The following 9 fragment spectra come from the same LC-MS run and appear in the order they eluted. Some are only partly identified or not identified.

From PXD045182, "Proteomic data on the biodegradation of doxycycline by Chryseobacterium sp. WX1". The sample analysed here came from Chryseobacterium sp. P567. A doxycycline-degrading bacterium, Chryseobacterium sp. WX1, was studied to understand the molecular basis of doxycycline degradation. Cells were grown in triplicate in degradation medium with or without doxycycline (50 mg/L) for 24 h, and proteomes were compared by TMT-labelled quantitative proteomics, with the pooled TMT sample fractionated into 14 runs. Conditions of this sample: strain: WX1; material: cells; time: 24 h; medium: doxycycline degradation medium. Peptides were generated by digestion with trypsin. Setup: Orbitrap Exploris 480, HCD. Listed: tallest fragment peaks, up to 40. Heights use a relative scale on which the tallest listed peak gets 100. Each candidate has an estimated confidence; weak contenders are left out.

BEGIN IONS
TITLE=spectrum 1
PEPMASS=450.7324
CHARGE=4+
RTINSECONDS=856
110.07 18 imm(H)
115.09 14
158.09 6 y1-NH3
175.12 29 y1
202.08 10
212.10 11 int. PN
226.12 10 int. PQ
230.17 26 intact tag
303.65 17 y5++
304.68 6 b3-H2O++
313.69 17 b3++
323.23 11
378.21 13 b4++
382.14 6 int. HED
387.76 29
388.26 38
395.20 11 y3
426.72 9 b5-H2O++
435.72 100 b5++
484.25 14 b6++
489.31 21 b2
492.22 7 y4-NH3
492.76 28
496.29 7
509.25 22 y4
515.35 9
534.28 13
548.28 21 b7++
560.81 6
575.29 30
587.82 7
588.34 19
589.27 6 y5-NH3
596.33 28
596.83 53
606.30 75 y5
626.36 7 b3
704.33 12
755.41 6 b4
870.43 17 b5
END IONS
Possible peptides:
1) K(tmt)MHEDPQVPNYGR [0.65]
2) (tmt)-KMHEDPQVPNYGR [0.30]
Neutral mass: 1798.900 Da

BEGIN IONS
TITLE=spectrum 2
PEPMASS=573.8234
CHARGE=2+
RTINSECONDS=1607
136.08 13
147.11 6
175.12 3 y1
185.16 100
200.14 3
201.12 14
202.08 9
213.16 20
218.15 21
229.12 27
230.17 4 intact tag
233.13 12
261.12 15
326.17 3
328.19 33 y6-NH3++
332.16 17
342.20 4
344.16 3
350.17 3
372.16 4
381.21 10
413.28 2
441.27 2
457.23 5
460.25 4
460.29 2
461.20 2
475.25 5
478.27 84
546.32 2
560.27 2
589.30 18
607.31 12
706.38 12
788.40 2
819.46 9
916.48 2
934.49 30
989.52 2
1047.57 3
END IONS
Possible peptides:
1) (tmt)-EDIAEALR isolated at M+1 [0.25]
Neutral mass: 1145.632 Da (M+1 peak)

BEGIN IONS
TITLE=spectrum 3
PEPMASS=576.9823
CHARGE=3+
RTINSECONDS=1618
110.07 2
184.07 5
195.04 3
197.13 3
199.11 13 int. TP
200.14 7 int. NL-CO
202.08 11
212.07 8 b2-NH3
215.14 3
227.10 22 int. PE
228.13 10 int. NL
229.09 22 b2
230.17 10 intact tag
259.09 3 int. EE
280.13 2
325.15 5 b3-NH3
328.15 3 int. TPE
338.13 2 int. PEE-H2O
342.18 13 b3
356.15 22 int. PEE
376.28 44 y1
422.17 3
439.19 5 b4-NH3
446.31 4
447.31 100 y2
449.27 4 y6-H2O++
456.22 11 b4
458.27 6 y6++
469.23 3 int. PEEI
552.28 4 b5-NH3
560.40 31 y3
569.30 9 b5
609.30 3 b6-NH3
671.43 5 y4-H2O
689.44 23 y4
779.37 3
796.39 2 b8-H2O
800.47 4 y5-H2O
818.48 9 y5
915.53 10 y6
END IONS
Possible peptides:
1) NNLNLGSTPEEIAK(tmt) [0.99]
Mass error: -0.3 ppm; Neutral mass: 1727.925 Da; Residues the ladder does not order: G6-T8

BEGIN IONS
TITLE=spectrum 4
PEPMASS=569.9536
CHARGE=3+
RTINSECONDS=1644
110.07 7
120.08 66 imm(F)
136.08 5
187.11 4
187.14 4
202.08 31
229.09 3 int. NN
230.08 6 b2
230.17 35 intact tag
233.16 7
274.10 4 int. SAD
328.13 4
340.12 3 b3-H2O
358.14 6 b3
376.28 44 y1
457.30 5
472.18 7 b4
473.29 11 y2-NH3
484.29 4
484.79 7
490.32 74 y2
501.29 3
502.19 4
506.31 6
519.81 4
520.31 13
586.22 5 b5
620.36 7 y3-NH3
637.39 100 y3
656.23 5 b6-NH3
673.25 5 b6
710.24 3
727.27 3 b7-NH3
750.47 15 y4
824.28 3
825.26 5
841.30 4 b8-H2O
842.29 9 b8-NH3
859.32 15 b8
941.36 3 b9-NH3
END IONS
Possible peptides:
1) NDQNNSADVIFNK(tmt) [0.99]
Mass error: -2.2 ppm; Neutral mass: 1706.839 Da; Residues the ladder does not order: N1-D2, A7-D8

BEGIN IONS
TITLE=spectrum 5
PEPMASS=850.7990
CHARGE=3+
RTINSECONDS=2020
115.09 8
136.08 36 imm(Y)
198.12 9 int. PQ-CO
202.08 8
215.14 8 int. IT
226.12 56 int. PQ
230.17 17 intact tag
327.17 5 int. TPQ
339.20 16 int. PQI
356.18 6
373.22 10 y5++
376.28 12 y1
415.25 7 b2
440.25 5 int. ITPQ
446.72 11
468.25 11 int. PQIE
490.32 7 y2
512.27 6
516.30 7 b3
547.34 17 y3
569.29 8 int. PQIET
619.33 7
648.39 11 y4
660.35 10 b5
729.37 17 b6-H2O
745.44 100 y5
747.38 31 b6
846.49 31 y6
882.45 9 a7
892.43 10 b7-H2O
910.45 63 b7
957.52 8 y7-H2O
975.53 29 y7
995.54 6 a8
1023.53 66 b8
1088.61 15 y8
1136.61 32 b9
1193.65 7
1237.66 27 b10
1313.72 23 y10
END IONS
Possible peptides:
1) (tmt)-NATGSSYLITPQIETPTGNK(tmt) [0.99]
Mass error: +0.4 ppm; Neutral mass: 2549.375 Da; Peptide ends: one end was not made by the enzyme; Residues the ladder does not order: N1-A2, G4-S5, P11-Q12

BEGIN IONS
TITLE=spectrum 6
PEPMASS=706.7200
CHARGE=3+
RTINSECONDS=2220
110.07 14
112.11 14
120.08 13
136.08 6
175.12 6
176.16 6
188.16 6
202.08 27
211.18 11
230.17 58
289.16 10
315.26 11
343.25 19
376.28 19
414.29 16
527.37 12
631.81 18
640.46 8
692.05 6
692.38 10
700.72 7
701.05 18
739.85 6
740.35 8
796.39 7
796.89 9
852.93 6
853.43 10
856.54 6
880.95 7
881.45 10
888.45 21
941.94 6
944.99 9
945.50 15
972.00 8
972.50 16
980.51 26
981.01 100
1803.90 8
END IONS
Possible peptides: none found
Neutral mass: 2117.138 Da

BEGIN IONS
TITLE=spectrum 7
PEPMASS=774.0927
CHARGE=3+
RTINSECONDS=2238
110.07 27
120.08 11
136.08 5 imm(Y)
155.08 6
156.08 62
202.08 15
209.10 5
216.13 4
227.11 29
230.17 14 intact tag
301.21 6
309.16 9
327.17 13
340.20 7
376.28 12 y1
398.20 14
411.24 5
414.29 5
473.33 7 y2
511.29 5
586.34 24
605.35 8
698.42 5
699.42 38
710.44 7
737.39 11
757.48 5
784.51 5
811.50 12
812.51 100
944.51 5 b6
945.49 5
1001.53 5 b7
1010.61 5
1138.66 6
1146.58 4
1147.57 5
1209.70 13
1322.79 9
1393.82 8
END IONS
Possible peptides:
1) (tmt)-LITEQ(deam)EGVEVIYNEPK(tmt) [0.40]
2) (tmt)-PGQM(ox)ITARELRDENSK(tmt) isolated at M+1 [0.15]
Neutral mass: 2319.256 Da

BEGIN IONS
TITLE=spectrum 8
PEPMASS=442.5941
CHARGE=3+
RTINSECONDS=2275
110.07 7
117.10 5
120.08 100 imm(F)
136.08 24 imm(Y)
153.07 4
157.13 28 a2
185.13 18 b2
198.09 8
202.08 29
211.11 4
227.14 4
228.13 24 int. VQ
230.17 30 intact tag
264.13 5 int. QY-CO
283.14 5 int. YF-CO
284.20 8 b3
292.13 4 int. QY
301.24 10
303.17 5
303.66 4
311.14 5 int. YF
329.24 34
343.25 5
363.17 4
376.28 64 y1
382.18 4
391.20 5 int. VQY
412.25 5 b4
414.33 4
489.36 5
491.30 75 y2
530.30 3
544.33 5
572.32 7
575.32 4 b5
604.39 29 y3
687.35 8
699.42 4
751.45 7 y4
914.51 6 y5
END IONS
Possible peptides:
1) ALVQYFLDK(tmt) [0.99]
Mass error: +0.8 ppm; Neutral mass: 1324.760 Da; Residues the ladder does not order: A1-L2

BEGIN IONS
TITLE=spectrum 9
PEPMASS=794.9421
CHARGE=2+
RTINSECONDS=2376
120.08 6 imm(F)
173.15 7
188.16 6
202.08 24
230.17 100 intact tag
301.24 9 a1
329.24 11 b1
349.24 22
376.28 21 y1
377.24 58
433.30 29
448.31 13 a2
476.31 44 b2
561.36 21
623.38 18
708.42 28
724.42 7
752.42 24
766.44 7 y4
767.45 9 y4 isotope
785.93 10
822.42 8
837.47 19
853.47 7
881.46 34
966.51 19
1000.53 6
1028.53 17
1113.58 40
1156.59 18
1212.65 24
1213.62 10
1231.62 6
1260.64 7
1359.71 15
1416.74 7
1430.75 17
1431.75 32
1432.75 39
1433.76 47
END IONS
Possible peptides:
1) (tmt)-VFTEDGWFK(tmt) isolated at M+2 [0.70]
Neutral mass: 1587.870 Da (M+2 peak)